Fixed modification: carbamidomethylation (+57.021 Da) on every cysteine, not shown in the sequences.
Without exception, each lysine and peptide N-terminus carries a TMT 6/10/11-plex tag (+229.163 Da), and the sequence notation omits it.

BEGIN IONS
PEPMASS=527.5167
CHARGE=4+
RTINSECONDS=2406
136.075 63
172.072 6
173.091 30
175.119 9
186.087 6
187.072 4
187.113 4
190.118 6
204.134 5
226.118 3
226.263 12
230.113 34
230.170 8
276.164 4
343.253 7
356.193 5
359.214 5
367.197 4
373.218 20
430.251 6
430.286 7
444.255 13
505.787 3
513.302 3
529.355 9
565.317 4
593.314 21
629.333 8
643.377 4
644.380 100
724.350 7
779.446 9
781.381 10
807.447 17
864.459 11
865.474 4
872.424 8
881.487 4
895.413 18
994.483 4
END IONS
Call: EAYMGNVLQGGEGQAPTR
ID confidence: 99%
Competing matches: nothing close
Modified residues: only the fixed ones | Calculated monoisotopic mass: 2106.0367 Da | Precursor mass error: +0.5 ppm | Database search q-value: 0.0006 | Source protein: Acetyl-CoA acetyltransferase, mitochondrial (ACAT1, P24752) | Protein's organism: Homo sapiens | Precursor neutral mass: 2106.038 Da | Order not shown by the fragments: L8-Q9, G10-E12, G13-Q14
Matched peaks:
imm(Y)	136.075
internal GN	172.072
y1	175.119
internal QG	186.087
internal GE	187.072
y3++	187.113
whole tag	230.170
y2	276.164
y3-NH3	356.193
b1	359.214
y3	373.218
b2	430.251
y4	444.255
a3	565.317
b3	593.314
y6	629.333
b4	724.350
b5	781.381
y9	872.424
b6	895.413
b7	994.483

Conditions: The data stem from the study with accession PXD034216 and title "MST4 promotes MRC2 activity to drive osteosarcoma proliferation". The sample comes from Homo sapiens. The sample: strain: SaOS-2; material: osteosarcoma cells; tmt mix: MST4 overexpression and empty vector control, three replicates each. The proteins underwent trypsin digestion. The fragmentation method was HCD, and the measurements were made on Orbitrap Fusion.